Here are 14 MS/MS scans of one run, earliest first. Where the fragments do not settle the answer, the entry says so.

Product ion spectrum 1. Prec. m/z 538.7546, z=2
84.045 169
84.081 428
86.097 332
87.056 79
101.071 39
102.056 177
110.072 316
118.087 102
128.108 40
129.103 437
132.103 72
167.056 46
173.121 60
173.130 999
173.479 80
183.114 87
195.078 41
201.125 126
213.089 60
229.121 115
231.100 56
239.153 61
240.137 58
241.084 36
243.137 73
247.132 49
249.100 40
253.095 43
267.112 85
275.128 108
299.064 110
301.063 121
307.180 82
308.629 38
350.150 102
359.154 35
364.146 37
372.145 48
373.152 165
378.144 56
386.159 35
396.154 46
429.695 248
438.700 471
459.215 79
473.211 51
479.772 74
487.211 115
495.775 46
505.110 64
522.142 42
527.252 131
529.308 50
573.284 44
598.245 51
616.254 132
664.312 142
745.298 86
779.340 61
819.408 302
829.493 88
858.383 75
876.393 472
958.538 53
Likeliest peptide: SLPDHHEEL
ID confidence: 95%
PTMs: none
Monoisotopic mass: 1075.4934 Da
Explained intensity: 60%
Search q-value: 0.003
Protein match: Nesprin-1 (SYNE1, Q8NF91)
Position in protein: 7699-7707
Protein's organism: Homo sapiens
Stretches of unproven order: S1-L2, H6-E8
Fragment assignments: 84.045 is imm. E-H2O; 86.097 is imm. L/I; 102.056 is imm. E; 110.072 is imm. H; 132.103 is y1; 173.130 is a2; 183.114 is b2-H2O; 201.125 is b2; 213.089 is internal-PD; 243.137 is y2-H2O; 247.132 is internal-HH-CO; 249.100 is internal-HE-H2O; 253.095 is internal-DH; 267.112 is internal-HE; 275.128 is internal-HH; 350.150 is internal-PDH; 378.144 is internal-HEE-H2O; 396.154 is internal-HEE; 429.695 is y7-H2O^2; 438.700 is y7^2; 473.211 is b8^2; 487.211 is internal-PDHH; 527.252 is y4; 616.254 is internal-PDHHE; 664.312 is y5; 745.298 is internal-PDHHEE; 779.340 is y6; 858.383 is y7-H2O; 876.393 is y7

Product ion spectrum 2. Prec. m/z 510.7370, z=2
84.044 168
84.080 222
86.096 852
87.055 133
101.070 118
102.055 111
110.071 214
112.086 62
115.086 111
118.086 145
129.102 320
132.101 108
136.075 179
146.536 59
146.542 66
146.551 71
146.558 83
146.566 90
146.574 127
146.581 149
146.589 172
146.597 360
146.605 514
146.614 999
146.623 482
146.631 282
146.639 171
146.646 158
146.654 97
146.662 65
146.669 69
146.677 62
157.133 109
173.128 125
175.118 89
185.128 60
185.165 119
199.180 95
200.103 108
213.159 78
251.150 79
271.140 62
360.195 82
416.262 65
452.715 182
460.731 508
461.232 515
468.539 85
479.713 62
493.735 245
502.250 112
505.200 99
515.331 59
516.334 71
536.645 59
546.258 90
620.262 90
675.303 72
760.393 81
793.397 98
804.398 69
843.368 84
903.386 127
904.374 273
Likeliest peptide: VLM(+15.99)GEENNV
ID confidence: 70%
Competing matches: something unlisted 30%
Fragment assignments: 84.044 is imm. E-H2O; 86.096 is imm. L/I; 87.055 is imm. N; 102.055 is imm. E; 118.086 is y1; 185.165 is a2; 213.159 is b2; 360.195 is b3; 546.258 is b5; 675.303 is b6; 903.386 is b8; 904.374 is y8-NH3

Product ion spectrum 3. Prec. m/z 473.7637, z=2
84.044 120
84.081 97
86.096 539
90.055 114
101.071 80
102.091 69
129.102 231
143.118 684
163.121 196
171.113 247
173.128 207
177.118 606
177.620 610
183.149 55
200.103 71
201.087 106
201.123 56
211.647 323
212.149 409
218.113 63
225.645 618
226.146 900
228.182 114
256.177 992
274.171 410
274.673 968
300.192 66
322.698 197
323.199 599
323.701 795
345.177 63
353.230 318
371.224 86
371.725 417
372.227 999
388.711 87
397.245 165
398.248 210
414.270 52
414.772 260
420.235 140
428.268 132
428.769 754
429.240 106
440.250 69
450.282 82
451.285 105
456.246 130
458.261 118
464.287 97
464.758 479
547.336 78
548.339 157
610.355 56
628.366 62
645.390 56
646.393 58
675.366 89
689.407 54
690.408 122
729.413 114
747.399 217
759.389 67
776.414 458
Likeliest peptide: GLTDKLTQA
ID confidence: 99%
PTMs: none
Monoisotopic mass: 945.5131 Da
Explained intensity: 23%
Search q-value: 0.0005
Protein match: Purine nucleoside phosphorylase (PNP, P00491)
Position in protein: 37-45
Protein's organism: Homo sapiens
Stretches of unproven order: G1-L2, D4-L6
Fragment assignments: 84.044 is imm. Q-NH3; 84.081 is imm. K-NH3; 86.096 is imm. L/I; 90.055 is y1; 101.071 is imm. Q; 143.118 is a2; 171.113 is b2; 200.103 is y2-H2O; 201.087 is y2-NH3; 218.113 is y2; 345.177 is internal-TDK; 388.711 is y7^2; 420.235 is b8-H2O^2; 429.240 is b8^2; 458.261 is internal-LTDK; 464.758 is p-H2O^2; 610.355 is b6-H2O; 628.366 is b6; 675.366 is y6; 729.413 is b7; 759.389 is y7-NH3; 776.414 is y7
Likely interfering peptide: RVPPPPPIA (2+), giving 256.177 is b2; 300.192 is y3; 353.230 is b3; 397.245 is y4; 450.282 is b4; 547.336 is b5

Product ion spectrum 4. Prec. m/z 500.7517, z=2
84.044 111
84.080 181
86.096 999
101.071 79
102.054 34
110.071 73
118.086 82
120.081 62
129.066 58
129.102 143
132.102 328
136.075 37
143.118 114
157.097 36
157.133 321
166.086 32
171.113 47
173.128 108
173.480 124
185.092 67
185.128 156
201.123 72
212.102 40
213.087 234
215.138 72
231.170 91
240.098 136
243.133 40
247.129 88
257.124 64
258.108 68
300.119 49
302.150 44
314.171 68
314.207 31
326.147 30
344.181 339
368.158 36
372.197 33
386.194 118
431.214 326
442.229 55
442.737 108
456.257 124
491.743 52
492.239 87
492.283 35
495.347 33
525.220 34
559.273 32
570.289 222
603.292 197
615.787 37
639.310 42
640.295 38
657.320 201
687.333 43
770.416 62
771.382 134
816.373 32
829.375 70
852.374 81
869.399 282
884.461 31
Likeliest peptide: ALEQQSPDI
ID confidence: 99%
PTMs: none
Monoisotopic mass: 999.4873 Da
Explained intensity: 66%
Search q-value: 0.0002
Stretches of unproven order: A1-L2
Fragment assignments: 84.044 is imm. E-H2O; 86.096 is imm. L/I; 101.071 is imm. Q; 102.054 is imm. E; 132.102 is y1; 157.097 is internal-SP-CO; 157.133 is a2; 185.092 is internal-SP; 185.128 is b2; 213.087 is internal-PD; 215.138 is internal-LE-CO; 240.098 is internal-EQ-H2O; 243.133 is internal-LE; 247.129 is y2; 257.124 is internal-QQ; 258.108 is internal-EQ; 300.119 is internal-SPD; 314.171 is b3; 344.181 is y3; 431.214 is y4; 442.229 is b4; 491.743 is p-H2O^2; 492.239 is p-NH3^2; 559.273 is y5; 570.289 is b5; 639.310 is b6-H2O; 640.295 is b6-NH3; 657.320 is b6; 687.333 is y6; 816.373 is y7; 852.374 is b8-NH3; 869.399 is b8

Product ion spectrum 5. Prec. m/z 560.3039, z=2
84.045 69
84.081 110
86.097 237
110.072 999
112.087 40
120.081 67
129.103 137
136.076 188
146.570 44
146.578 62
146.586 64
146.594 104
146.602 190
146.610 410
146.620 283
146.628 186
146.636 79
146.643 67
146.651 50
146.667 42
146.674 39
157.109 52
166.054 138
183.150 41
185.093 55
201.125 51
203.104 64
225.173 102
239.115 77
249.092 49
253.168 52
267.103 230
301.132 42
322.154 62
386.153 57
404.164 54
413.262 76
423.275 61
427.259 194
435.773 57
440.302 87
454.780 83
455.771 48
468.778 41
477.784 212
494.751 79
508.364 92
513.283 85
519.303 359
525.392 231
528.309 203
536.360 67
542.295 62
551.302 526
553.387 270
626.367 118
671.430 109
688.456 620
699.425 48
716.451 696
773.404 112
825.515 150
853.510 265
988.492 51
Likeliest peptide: RLLGLYHTM(+15.99)
ID confidence: 99%
PTMs: oxidation on M9
Monoisotopic mass: 1118.5907 Da
Explained intensity: 61%
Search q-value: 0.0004
Protein match: N-alpha-acetyltransferase 25, NatB auxiliary subunit (NAA25, Q14CX7)
Position in protein: 422-430
Protein's organism: Homo sapiens
Stretches of unproven order: R1-G4
Fragment assignments: 86.097 is imm. L/I; 110.072 is imm. H; 112.087 is imm. R-NH3; 136.076 is imm. Y; 166.054 is y1; 203.104 is y2-CH4SO; 239.115 is internal-HT; 249.092 is y2-H2O; 253.168 is b2-NH3; 267.103 is y2; 301.132 is internal-YH; 386.153 is y3-H2O; 404.164 is y3; 423.275 is b4-NH3; 427.259 is b7^2; 440.302 is b4; 468.778 is b8-H2O^2; 477.784 is b8^2; 525.392 is a5; 528.309 is p-CH4SO^2; 536.360 is b5-NH3; 551.302 is p-H2O^2; 553.387 is b5; 688.456 is a6; 699.425 is b6-NH3; 716.451 is b6; 825.515 is a7; 853.510 is b7
Likely interfering peptide: RLNELM(+15.99)SQI (2+), giving 513.283 is b4; 626.367 is b5; 773.404 is b6; 988.492 is b8

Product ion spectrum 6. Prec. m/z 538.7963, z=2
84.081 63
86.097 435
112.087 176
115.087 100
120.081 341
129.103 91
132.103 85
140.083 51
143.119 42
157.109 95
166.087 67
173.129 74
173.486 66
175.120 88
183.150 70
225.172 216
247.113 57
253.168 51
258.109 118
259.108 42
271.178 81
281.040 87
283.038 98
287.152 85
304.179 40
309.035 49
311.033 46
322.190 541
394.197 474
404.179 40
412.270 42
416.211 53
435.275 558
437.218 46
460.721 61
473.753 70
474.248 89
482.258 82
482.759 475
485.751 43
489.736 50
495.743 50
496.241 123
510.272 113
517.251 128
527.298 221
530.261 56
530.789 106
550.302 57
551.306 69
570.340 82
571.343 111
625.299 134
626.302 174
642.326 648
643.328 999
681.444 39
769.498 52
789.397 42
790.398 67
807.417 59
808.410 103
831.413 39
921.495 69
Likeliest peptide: RLAADDFRL
ID confidence: 99%
PTMs: none
Monoisotopic mass: 1075.5774 Da
Explained intensity: 35%
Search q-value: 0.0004
Stretches of unproven order: R1-A4
Fragment assignments: 86.097 is imm. L/I; 112.087 is imm. R-NH3; 120.081 is imm. F; 132.103 is y1; 253.168 is b2-NH3; 258.109 is internal-AAD; 271.178 is y2-NH3; 412.270 is b4; 435.275 is y3; 510.272 is b5-NH3; 527.298 is b5; 550.302 is y4; 625.299 is b6-NH3; 642.326 is b6; 789.397 is b7

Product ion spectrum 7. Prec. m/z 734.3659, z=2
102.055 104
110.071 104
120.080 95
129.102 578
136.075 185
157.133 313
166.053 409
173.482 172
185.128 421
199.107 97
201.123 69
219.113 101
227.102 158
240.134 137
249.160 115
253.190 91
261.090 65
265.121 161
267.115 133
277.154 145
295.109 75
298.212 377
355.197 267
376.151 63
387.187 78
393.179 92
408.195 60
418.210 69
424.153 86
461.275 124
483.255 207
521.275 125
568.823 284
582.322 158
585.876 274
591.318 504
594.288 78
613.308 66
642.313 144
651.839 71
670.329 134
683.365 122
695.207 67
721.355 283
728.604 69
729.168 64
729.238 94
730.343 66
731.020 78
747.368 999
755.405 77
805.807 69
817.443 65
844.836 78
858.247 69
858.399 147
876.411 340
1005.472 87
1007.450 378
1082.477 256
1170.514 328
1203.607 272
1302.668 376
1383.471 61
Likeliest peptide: ALIYMEPEKQVM(+15.99)
ID confidence: 99%
PTMs: oxidation on M12
Monoisotopic mass: 1466.7149 Da
Explained intensity: 64%
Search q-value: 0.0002
Protein match: Leucine--tRNA ligase, cytoplasmic (LARS1, Q9P2J5)
Position in protein: 504-515
Protein's organism: Homo sapiens
Stretches of unproven order: A1-L2, P7-E8
Fragment assignments: 102.055 is imm. E; 136.075 is imm. Y; 157.133 is a2; 166.053 is y1; 185.128 is b2; 199.107 is internal-EP-CO; 201.123 is y2-CH4SO; 227.102 is internal-EP; 249.160 is internal-IY-CO; 261.090 is internal-ME; 265.121 is y2; 267.115 is internal-YM-CO; 277.154 is internal-IY; 295.109 is internal-YM; 298.212 is b3; 355.197 is internal-PEK; 376.151 is y3-NH3; 393.179 is y3; 408.195 is internal-IYM; 424.153 is internal-YME; 461.275 is b4; 483.255 is internal-PEKQ; 521.275 is y4; 582.322 is internal-PEKQV; 651.839 is b11^2; 721.355 is b6; 730.343 is y6-NH3; 747.368 is y6; 858.399 is y7-H2O; 876.411 is y7; 1007.450 is y8; 1170.514 is y9; 1203.607 is b10; 1302.668 is b11

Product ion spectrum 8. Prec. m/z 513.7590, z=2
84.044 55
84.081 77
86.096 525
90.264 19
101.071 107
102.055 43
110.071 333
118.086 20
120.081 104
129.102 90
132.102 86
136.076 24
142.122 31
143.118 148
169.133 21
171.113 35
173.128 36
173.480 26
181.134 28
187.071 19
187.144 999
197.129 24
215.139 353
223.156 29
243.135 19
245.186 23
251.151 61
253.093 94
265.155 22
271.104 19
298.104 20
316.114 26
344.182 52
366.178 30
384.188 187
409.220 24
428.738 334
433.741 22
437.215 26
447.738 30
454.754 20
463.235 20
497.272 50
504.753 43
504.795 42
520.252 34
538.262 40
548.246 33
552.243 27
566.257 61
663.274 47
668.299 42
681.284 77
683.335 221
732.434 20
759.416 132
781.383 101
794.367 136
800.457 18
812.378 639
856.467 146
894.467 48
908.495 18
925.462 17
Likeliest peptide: TLEGELHDL
ID confidence: 95%
PTMs: none
Monoisotopic mass: 1025.5029 Da
Explained intensity: 66%
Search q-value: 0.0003
Protein match: Prelamin-A/C (LMNA, P02545)
Position in protein: 157-165
Protein's organism: Homo sapiens
Stretches of unproven order: G4-E5, H7-D8
Fragment assignments: 84.044 is imm. E-H2O; 86.096 is imm. L/I; 102.055 is imm. E; 110.071 is imm. H; 132.102 is y1; 187.071 is internal-EG; 187.144 is a2; 197.129 is b2-H2O; 215.139 is b2; 223.156 is internal-LH-CO; 243.135 is internal-LE; 251.151 is internal-LH; 253.093 is internal-HD; 298.104 is internal-EGE-H2O; 316.114 is internal-EGE; 344.182 is b3; 366.178 is y3-H2O; 384.188 is y3; 437.215 is internal-GELH; 463.235 is y8^2; 497.272 is y4; 504.753 is p-H2O^2; 683.335 is y6; 794.367 is y7-H2O; 812.378 is y7; 925.462 is y8

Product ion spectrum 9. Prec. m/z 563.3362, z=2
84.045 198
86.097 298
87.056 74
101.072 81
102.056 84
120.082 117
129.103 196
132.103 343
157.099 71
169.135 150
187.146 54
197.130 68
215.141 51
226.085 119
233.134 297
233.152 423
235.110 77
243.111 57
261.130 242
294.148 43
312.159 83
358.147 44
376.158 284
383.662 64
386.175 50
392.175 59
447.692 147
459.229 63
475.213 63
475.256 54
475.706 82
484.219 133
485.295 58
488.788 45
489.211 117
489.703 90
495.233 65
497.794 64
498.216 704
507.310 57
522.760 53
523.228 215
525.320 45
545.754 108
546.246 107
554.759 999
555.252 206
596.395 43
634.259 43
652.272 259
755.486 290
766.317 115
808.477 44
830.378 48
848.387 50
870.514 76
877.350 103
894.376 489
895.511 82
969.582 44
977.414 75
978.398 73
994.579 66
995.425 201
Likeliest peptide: GVVDPRAISVL
ID confidence: 99%
PTMs: none
Monoisotopic mass: 1124.6554 Da
Explained intensity: 18%
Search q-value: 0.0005
Protein match: Ubiquitin-conjugating enzyme E2 variant 1 (UBE2V1, Q13404)
Position in protein: 98-108
Protein's organism: Homo sapiens
Stretches of unproven order: G1-V2, P5-I8
Fragment assignments: 86.097 is imm. L/I; 129.103 is a2; 132.103 is y1; 157.099 is b2; 485.295 is y9^2; 488.788 is b10-H2O^2; 497.794 is b10^2; 755.486 is y7; 808.477 is b8; 870.514 is y8; 895.511 is b9; 969.582 is y9; 994.579 is b10
Likely interfering peptide: M(+15.99)LDFENQTL (2+), giving 233.152 is y2; 261.130 is b2; 376.158 is b3; 475.256 is y4; 523.228 is b4; 652.272 is b5; 766.317 is b6; 894.376 is b7; 995.425 is b8

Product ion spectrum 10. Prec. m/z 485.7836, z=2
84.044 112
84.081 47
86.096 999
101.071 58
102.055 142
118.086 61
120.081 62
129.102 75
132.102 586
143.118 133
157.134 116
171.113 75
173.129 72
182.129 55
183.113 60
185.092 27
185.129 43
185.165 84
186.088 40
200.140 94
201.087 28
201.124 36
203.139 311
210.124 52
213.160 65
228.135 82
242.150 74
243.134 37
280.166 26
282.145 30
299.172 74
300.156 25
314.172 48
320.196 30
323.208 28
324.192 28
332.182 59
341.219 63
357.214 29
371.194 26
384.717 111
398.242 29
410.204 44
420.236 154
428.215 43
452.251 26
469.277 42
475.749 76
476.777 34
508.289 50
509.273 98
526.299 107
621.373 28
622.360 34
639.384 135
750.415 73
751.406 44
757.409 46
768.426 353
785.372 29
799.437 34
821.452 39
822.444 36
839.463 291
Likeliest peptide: QVIQGLEAL
ID confidence: 99%
PTMs: none
Monoisotopic mass: 969.5495 Da
Explained intensity: 80%
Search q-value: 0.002
Protein match: Kinesin light chain 1 (KLC1, Q07866)
Position in protein: 30-38
Protein's organism: Homo sapiens
Stretches of unproven order: Q1-V2
Fragment assignments: 84.044 is imm. E-H2O; 86.096 is imm. L/I; 101.071 is a1; 102.055 is imm. E; 132.102 is y1; 143.118 is internal-GL-CO; 171.113 is internal-GL; 185.129 is y2-H2O; 185.165 is internal-VI-CO; 186.088 is internal-QG; 200.140 is a2; 201.087 is internal-EA; 203.139 is y2; 210.124 is b2-H2O; 213.160 is internal-VI; 228.135 is b2; 242.150 is internal-IQ; 243.134 is internal-LE; 282.145 is internal-GLE-H2O; 299.172 is internal-IQG; 300.156 is internal-GLE; 314.172 is y3-H2O; 323.208 is b3-H2O; 324.192 is b3-NH3; 332.182 is y3; 341.219 is b3; 371.194 is internal-GLEA; 398.242 is internal-VIQG; 428.215 is internal-QGLE; 452.251 is b4-NH3; 469.277 is b4; 476.777 is p-H2O^2; 508.289 is b5-H2O; 509.273 is b5-NH3; 526.299 is b5; 621.373 is b6-H2O; 622.360 is b6-NH3; 639.384 is b6; 750.415 is b7-H2O; 751.406 is b7-NH3; 768.426 is b7; 821.452 is b8-H2O; 822.444 is b8-NH3; 839.463 is b8

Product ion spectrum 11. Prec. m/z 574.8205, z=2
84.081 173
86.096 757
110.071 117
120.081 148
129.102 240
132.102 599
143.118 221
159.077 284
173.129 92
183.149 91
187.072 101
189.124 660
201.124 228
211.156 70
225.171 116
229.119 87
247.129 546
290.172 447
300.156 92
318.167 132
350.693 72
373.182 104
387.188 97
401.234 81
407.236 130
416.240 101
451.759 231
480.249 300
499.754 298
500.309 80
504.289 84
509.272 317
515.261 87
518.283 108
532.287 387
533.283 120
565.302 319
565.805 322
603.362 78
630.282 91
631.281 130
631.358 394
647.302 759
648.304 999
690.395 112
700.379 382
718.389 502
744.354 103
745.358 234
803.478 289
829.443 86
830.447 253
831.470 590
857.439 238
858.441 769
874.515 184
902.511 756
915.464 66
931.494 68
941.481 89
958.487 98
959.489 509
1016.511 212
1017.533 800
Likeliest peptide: RVFEVSLADL
ID confidence: 99%
PTMs: none
Monoisotopic mass: 1147.6237 Da
Explained intensity: 50%
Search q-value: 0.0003
Protein match: Small ribosomal subunit protein eS1 (RPS3A, P61247)
Position in protein: 65-74
Protein's organism: Homo sapiens
Stretches of unproven order: R1-E4
Fragment assignments: 86.096 is imm. L/I; 120.081 is imm. F; 132.102 is y1; 159.077 is internal-AD-CO; 173.129 is internal-SL-CO; 187.072 is internal-AD; 201.124 is internal-SL; 229.119 is y2-H2O; 247.129 is y2; 300.156 is y3-H2O; 318.167 is y3; 350.693 is b6-H2O^2; 387.188 is internal-SLAD; 407.236 is b7-H2O^2; 416.240 is b7^2; 451.759 is b8^2; 509.272 is b9^2; 515.261 is b4-NH3; 518.283 is y5; 532.287 is b4; 603.362 is a5; 631.358 is b5; 690.395 is a6; 700.379 is b6-H2O; 718.389 is b6; 803.478 is a7; 831.470 is b7; 874.515 is a8; 902.511 is b8; 1017.533 is b9

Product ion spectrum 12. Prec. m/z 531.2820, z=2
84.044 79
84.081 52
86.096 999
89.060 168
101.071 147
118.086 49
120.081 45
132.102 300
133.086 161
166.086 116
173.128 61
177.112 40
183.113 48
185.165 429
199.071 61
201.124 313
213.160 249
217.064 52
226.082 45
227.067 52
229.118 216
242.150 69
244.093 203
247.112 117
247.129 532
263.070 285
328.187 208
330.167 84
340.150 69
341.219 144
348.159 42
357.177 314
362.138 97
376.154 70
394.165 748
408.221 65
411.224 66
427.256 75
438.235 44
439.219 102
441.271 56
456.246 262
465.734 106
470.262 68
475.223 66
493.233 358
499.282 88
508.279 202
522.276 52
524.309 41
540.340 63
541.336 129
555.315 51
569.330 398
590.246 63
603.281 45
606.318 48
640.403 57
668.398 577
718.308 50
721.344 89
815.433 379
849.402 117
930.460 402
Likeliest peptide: VLQDLVM(+15.99)DI
ID confidence: 99%
PTMs: oxidation on M7
Monoisotopic mass: 1060.5474 Da
Explained intensity: 79%
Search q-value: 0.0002
Protein match: Coatomer subunit beta (COPB1, P53618)
Position in protein: 317-325
Protein's organism: Homo sapiens
Stretches of unproven order: V1-L2
Fragment assignments: 84.044 is imm. Q-NH3; 86.096 is imm. L/I; 101.071 is imm. Q; 132.102 is y1; 185.165 is a2; 213.160 is b2; 229.118 is y2-H2O; 242.150 is internal-LQ; 244.093 is internal-QD; 247.112 is internal-VM(+15.99); 247.129 is y2; 263.070 is internal-M(+15.99)D; 328.187 is internal-DLV; 330.167 is y3-CH4SO; 341.219 is b3; 357.177 is internal-LQD; 362.138 is internal-VM(+15.99)D; 376.154 is y3-H2O; 394.165 is y3; 438.235 is b4-H2O; 439.219 is b4-NH3; 456.246 is b4; 470.262 is internal-LQDL; 475.223 is y4-H2O; 493.233 is y4; 499.282 is p-CH4SO^2; 522.276 is p-H2O^2; 541.336 is a5; 569.330 is b5; 606.318 is y5; 640.403 is a6; 668.398 is b6; 721.344 is y6; 815.433 is b7; 849.402 is y7; 930.460 is b8

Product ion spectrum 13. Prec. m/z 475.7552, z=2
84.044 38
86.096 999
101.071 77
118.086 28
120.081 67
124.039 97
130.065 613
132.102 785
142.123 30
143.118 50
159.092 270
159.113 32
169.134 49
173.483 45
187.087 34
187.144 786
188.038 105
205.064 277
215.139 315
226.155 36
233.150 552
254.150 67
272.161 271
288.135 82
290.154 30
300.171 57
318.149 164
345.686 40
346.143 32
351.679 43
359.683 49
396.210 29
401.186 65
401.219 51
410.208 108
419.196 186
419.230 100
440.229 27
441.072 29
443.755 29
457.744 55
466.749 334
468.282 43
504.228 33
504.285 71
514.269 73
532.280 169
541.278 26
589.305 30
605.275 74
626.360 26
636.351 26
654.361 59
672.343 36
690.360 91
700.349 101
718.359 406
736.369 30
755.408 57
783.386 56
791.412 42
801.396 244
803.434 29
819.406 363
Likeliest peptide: TLGM(+15.99)IWTI
ID confidence: 99%
PTMs: oxidation on M4
Monoisotopic mass: 949.4943 Da
Explained intensity: 78%
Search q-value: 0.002
Stretches of unproven order: T1-L2
Fragment assignments: 86.096 is imm. L/I; 132.102 is y1; 159.092 is imm. W; 187.144 is a2; 205.064 is internal-GM(+15.99); 215.139 is b2; 233.150 is y2; 254.150 is b3-H2O; 272.161 is b3; 288.135 is internal-WT; 300.171 is internal-IW; 318.149 is internal-LGM(+15.99); 401.186 is b4-H2O; 401.219 is y3-H2O; 419.196 is b4; 419.230 is y3; 443.755 is p-CH4SO^2; 466.749 is p-H2O^2; 468.282 is b5-CH4SO; 504.228 is internal-GM(+15.99)IW; 504.285 is a5; 514.269 is b5-H2O; 532.280 is b5; 654.361 is b6-CH4SO; 690.360 is a6; 700.349 is b6-H2O; 718.359 is b6; 736.369 is y6; 755.408 is b7-CH4SO; 791.412 is a7; 801.396 is b7-H2O; 819.406 is b7

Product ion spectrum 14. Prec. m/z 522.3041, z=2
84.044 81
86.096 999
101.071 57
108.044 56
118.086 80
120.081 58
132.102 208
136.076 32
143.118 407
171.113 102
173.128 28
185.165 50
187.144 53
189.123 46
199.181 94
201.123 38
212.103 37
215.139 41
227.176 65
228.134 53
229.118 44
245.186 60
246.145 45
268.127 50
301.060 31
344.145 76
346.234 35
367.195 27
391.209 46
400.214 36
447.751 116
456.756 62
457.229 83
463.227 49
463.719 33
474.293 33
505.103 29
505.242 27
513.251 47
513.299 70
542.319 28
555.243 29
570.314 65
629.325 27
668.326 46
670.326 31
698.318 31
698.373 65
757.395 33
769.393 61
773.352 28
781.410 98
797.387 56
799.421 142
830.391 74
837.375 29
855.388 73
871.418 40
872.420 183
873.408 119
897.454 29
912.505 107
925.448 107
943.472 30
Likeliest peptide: IDDILQTLL
ID confidence: 98%
PTMs: none
Monoisotopic mass: 1042.5910 Da
Explained intensity: 48%
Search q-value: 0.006
Protein match: Lanosterol 14-alpha demethylase (CYP51A1, Q16850)
Position in protein: 284-292
Protein's organism: Homo sapiens
Stretches of unproven order: I1-D2
Fragment assignments: 84.044 is imm. Q-NH3; 86.096 is imm. L/I; 101.071 is imm. Q; 132.102 is y1; 187.144 is internal-TL-CO; 201.123 is a2; 215.139 is internal-TL; 227.176 is y2-H2O; 229.118 is b2; 245.186 is y2; 344.145 is b3; 346.234 is y3; 457.229 is b4; 474.293 is y4; 513.299 is p-H2O^2; 542.319 is a5; 570.314 is b5; 698.373 is b6; 781.410 is b7-H2O; 799.421 is b7; 912.505 is b8

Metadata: Source organism: Homo sapiens. Recorded for this sample: run type: fraction series; strain: SK-N-MC expressing HLA-A*02:01; material: cells; health: Ewing sarcoma; treatment: interferon gamma; dose: 100 IU/mL; time: 24 h; extract: HLA class I peptides (bb7.2 immunoprecipitation); fraction: 3. No protease was used to prepare these peptides. Mass spectrometer Orbitrap Fusion, fragmentation HCD.